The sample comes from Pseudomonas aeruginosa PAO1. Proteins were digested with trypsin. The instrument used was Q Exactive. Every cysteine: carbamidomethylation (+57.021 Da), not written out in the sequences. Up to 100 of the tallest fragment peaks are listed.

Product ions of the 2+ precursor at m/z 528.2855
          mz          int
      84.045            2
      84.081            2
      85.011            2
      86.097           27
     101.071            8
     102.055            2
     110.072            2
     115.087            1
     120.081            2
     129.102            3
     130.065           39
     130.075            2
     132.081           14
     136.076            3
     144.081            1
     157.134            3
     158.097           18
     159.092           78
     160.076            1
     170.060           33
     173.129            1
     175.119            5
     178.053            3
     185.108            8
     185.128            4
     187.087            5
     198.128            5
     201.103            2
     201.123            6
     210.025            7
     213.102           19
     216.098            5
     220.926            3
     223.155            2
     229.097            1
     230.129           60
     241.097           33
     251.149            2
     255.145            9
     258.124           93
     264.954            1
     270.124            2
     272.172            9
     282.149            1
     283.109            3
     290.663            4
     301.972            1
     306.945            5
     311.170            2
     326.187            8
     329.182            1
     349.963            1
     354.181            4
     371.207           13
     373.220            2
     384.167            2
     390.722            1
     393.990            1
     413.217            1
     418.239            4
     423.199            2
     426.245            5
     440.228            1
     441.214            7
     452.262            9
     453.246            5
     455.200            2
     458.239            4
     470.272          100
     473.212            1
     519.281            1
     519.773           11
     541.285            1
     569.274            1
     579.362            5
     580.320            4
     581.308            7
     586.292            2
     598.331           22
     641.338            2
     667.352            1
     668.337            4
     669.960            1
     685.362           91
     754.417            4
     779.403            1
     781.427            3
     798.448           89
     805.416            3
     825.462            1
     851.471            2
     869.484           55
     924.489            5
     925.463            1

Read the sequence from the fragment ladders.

The precursor has m/z 528.2855 and charge 2+, which gives a neutral mass of 1054.556 Da.

y series, C-terminal residue first, counted from water plus a proton (19.018):
y1 175.119: +156.101 = R
y2 272.172: +97.053 = P
y3 373.220: +101.048 = T
y4 470.272: +97.052 = P
y5 598.331: +128.059 = Q
y6 685.362: +87.031 = S
y7 798.448: +113.086 = L/I
y8 869.484: +71.036 = A
Going from the last y ion to the whole peptide (MH+): 186.08 = W

Beginning at a proton (1.007), read the b ions from the N-terminus:
b2 258.124: +257.117 = a gap, perhaps A + W, or E + Q
b3 371.207: +113.083 = L/I
b4 458.239: +87.032 = S
b5 586.292: +128.053 = Q

Peptide match WALSQPTPR; calc. mass 1054.556 Da. Note that the steps do not separate L from I.

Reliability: 0.99
Peaks accounted for:
y4 470.272
b2 258.124
y6 685.362
y7 798.448
W immonium 159.092
a2 230.129
y8 869.484
L/I immonium 86.097
y5 598.331
b3 371.207
prec-NH3 2+ 519.773
y2-NH3 255.145
y4-H2O 452.262
y2 272.172
Q immonium 101.071
y5-NH3 581.308
int LS 201.123
y1 175.119
y8-H2O 2+ 426.245
y4-NH3 453.246
int SQ 216.098
y5-H2O 580.320
y5-H2O 2+ 290.663
int AL 185.128
y6-NH3 668.337
b4 458.239
int AL-CO 157.134
y7-NH3 781.427
b5 586.292
y3 373.220
int LSQ-H2O 311.170
Q-NH3 immonium 84.045
y8-H2O 851.471
b5-NH3 569.274
y7-H2O 2+ 390.722
int LSQ 329.182
int LS-CO 173.129
b4-H2O 440.228
y6-H2O 667.352
prec-H2O 2+ 519.281